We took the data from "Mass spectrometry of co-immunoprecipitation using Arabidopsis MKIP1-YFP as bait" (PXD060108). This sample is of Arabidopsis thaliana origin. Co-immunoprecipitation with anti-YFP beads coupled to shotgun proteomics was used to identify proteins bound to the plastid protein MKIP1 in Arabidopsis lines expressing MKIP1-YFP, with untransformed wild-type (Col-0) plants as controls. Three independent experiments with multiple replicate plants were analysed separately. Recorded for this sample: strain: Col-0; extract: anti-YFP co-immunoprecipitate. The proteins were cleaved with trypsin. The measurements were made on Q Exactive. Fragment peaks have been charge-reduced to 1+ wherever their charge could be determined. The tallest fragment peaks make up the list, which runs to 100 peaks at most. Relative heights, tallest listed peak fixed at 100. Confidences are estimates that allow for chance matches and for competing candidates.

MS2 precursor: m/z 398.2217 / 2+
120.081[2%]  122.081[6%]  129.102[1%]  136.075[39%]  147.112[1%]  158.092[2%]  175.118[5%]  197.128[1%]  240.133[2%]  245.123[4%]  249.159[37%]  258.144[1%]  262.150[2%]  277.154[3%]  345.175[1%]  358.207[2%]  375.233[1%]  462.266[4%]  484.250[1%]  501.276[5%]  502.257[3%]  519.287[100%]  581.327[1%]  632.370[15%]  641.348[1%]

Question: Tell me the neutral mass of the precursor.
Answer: Take the m/z, subtract 1.00728, multiply what remains by 2, and you get 794.429 Da.

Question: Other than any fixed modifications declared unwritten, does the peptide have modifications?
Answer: Nope.

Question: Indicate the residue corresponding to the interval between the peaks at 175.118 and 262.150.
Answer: Subtraction gives 87.032, which matches the residue mass of serine (S) (87.032).

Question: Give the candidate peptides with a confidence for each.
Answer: YIGSLSR
Chance of being right: 0.99
Also possible: none

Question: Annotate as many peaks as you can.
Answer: y1 = 175.118 | y2 = 262.150 | y3 = 375.233 | y4 = 462.266 | y5 = 519.287 | y6 = 632.370 | b2 = 277.154 | y1-NH3 = 158.092 | y2-NH3 = 245.123 | y3-NH3 = 358.207 | y5-H2O = 501.276 | y5-NH3 = 502.257 | a2 = 249.159 | internal-IGS-H2O = 240.133 | internal-IGS = 258.144 | internal-GSLS = 345.175 | immonium Y = 136.075